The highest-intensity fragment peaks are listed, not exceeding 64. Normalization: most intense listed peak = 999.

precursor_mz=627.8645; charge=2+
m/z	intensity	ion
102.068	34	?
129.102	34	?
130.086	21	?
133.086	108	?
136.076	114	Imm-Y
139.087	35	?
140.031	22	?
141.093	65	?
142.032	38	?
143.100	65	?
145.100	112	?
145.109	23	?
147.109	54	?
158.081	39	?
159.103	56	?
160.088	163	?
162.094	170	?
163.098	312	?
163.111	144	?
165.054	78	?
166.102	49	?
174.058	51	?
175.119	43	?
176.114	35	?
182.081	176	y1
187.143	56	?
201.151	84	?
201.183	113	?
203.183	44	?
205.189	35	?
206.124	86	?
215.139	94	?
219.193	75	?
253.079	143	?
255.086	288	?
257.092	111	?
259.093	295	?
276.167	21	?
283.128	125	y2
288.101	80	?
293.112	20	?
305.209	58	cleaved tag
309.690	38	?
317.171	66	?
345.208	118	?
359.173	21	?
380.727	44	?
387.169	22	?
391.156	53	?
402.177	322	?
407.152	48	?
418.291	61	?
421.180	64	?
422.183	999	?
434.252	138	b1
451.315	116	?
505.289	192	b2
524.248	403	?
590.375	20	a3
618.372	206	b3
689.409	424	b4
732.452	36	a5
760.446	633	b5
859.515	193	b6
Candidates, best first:
1. (itraq8)-EALAAVLTY | confident, 99%
Modifications: an iTRAQ 8-plex tag on the N-terminus
Elemental formula: C51[13C]7H95N12[15N]O17
Calculated monoisotopic mass: 1253.7174 Da
Precursor error: -2.4 ppm
Cleavages seen: 8 of 8
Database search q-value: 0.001
Protein: Protein transport protein Sec31A (SEC31A, O94979)
Location: 651-659
Neutral mass: 1253.714 Da
Peptide ends: one end was not made by the enzyme
Order not shown by the fragments: none

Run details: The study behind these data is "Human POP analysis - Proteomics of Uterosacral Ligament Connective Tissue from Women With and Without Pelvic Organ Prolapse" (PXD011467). The sample is from Homo sapiens. Conditions of this sample: material: uterosacral ligament connective tissue. Cleaved with trypsin. Note that the instrument was Q Exactive.